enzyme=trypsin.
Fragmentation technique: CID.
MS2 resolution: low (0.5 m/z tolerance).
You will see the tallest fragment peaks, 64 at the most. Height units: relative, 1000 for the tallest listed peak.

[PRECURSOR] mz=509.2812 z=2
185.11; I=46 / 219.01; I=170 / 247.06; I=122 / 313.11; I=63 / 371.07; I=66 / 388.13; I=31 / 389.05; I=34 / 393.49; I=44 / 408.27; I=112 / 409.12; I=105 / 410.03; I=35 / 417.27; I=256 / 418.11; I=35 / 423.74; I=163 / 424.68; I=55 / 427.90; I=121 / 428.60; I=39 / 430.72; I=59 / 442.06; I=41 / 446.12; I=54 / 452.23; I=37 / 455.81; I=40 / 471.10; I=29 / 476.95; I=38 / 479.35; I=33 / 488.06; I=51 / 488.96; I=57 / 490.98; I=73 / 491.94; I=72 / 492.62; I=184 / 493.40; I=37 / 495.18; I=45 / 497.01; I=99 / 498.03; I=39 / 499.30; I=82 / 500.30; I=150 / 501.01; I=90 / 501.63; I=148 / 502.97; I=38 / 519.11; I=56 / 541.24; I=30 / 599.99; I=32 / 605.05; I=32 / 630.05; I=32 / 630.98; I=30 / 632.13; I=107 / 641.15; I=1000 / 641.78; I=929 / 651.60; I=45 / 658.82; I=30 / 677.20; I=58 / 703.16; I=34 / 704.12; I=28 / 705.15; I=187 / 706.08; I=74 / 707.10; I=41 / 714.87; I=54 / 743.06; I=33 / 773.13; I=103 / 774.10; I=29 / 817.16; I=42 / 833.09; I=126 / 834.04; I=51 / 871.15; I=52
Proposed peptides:
1. IAQWMLQK, 0.98
Modified residues: none; Elemental formula: C47H76N12O11S; Calculated mass: 1016.5477 Da; Mass error: +0.1 ppm; Explained intensity: 20%; Bond coverage: 4 of 7; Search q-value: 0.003; Neutral mass: 1016.548 Da; Residues the ladder does not order: I1-A2, L6-K8
Peak identities:
mz,ion
185.11,b2
313.11,b3
371.07,y3-NH3
388.13,y3
417.27,y6 2+
499.30,b4
500.30,p-H2O 2+
519.11,y4
630.05,b5
705.15,y5
706.08,y5 isotope
833.09,y6
834.04,y6 isotope